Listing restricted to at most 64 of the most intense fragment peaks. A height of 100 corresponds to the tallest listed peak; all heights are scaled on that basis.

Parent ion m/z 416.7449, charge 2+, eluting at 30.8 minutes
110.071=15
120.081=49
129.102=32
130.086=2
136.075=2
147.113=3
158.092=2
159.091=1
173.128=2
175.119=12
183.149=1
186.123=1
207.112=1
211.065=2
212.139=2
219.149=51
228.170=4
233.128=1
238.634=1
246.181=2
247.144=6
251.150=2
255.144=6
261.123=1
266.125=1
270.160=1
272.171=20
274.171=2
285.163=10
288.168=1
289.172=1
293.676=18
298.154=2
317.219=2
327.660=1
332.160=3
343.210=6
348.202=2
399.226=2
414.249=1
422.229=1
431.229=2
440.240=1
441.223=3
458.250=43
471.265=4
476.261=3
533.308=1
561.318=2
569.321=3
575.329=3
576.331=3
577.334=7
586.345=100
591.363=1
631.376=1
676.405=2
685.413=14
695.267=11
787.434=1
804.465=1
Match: FVKWPR, 99%
Modifications: none | Theoretical neutral mass: 831.4755 Da | Error: -0.4 ppm | From protein: Large ribosomal subunit protein eL8 (RPL7A, P62424) | Protein positions: 54-59 | Measured neutral mass: 831.475 Da | Residues the ladder does not order: none
Fragment assignments: {"y1": 175.119, "y2": 272.171, "y3": 458.250, "y4": 586.345, "y4++": 293.676, "y5": 685.413, "y5++": 343.210, "b2": 247.144, "b4": 561.318, "y1-NH3": 158.092, "y2-NH3": 255.144, "y3-H2O": 440.240, "y3-NH3": 441.223, "y4-NH3": 569.321, "y4-NH3++": 285.163, "a2": 219.149, "int VK": 228.170, "int VKW": 414.249, "imm(F)": 120.081, "imm(W)": 159.091}

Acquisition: Derived from Homo sapiens. Enzymatic digestion was performed using trypsin. Dissociation method: HCD.